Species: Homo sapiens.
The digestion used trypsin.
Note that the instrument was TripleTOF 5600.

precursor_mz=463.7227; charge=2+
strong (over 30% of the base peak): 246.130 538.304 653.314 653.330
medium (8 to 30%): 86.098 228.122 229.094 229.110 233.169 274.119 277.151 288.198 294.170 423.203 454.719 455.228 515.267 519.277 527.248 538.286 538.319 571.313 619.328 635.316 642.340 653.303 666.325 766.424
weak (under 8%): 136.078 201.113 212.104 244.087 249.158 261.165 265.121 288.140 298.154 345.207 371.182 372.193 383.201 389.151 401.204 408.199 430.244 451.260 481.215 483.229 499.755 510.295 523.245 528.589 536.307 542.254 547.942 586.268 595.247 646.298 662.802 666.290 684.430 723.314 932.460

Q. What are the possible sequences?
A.
* C[Carbamidomethyl]LDSYLR (near certain, 99%)

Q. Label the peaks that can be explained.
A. y2 (288.198); y3 (451.260); y4 (538.304); y5 (653.330); y6 (766.424); b2 (274.119); b3 (389.151); y5-H2O (635.316); a2 (246.130); precursor-H2O++ (454.719); L/I immonium (86.098); Y immonium (136.078)